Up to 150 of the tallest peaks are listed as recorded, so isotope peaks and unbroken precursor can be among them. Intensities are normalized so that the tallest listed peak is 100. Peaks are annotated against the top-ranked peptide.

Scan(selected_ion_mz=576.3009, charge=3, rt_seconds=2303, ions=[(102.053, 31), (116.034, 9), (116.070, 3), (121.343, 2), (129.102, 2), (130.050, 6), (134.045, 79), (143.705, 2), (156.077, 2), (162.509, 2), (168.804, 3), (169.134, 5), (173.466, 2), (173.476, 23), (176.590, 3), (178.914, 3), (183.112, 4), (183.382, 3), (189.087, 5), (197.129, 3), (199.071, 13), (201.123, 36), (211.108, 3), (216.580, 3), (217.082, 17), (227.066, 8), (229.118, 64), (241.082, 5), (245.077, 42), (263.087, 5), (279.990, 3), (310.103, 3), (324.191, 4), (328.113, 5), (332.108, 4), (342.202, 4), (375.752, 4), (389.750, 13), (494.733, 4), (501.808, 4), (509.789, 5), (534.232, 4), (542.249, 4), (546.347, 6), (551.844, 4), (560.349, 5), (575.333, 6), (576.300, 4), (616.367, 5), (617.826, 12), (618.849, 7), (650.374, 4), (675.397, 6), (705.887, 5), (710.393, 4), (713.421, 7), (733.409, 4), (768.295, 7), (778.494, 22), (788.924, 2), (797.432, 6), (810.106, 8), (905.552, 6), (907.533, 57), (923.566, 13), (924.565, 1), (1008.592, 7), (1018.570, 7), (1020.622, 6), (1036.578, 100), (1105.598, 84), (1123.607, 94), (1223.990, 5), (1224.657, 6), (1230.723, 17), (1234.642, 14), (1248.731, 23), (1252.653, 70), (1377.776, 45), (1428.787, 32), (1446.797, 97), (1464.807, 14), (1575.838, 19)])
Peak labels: 134.045 [y1 +D]; 263.087 [y2 +E]; 229.118 [b2 +EV]; 342.202 [b3 +I]; 923.566 [b8]; 1020.622 [b9 +P]; 560.349 [b10(2+) +V]; 1248.731 [b11 +E]; 1377.776 [b12 +E]; 1464.807 [b13 +S]; 797.432 [b14(2+) +E]; 116.034 [y1-H2O]; 245.077 [y2-H2O]; 332.108 [y3-H2O]; 211.108 [b2-H2O]; 324.191 [b3-H2O]; 905.552 [b8-H2O]; 501.808 [b9-H2O(2+)]; 1230.723 [b11-H2O]; 1446.797 [b13-H2O]; 1575.838 [b14-H2O]; 102.053 [a1]; 201.123 [a2]; 576.300 [parent(3+)]; 169.134 [int PV-CO]; 189.087 [int ES-CO]; 197.129 [int PV]; 199.071 [int ES-H2O]; 217.082 [int ES]; 542.249 [int PVEES]; 924.565 [b8 isotope]
First choice: EVIPKRISPVEESED
Conf.: 0.99
Molecular formula: C74H123N19O28
Calculated monoisotopic mass: 1725.8785 Da
Mass error: +1.4 ppm
Share of listed intensity explained: 46%
Backbone bonds with an ion: 9 of 14
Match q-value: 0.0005
Protein's organism: Homo sapiens
Observed mass: 1725.881 Da
Residues whose order the peaks leave open: E1-V2, P4-S8

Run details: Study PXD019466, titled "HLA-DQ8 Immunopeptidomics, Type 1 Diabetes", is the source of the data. Source organism: Homo sapiens. Cells lysed, HLA-DQ purified with anti-DQ antibody (SPV-L3), peptides eluted with acetic acid, RP-HPLC fractionated, concatenated fractions analysed by nanoLC on Orbitrap Fusion, data-dependent acquisition. Sample details: material: B lymphoblastoid cells (EBV-transformed), HLA-DQ8 immunopurified peptides; extract: anti-HLA-DQ immunoaffinity, acid elution. No protease digestion was performed before the peptides were measured. The instrument in this experiment was Orbitrap Fusion.